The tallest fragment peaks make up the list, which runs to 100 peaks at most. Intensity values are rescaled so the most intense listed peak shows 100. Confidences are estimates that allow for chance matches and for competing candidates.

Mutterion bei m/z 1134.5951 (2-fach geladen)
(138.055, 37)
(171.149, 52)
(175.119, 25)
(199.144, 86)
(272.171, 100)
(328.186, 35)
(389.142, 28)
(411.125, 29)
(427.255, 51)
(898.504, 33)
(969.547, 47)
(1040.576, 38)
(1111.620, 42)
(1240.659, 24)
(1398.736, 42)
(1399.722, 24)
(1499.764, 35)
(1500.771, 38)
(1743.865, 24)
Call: VVLDVNETGTEAAAATGANLVPR
Reliability: near certain, 99%
Mass error: -0.0 ppm
Matched intensity: 73%
Backbone bonds with an ion: 10 of 22
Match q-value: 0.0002
Taxon: Rattus norvegicus
Fragment matches:
y2	272.171
b2	199.144
a2	171.149
b4	427.255
y10	969.547
y12	1111.620
y15	1398.736
y11	1040.576
internal VLD	328.186
y9	898.504
y1	175.119
y13	1240.659

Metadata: Sampled organism(s): Rattus norvegicus. The protease here was trypsin.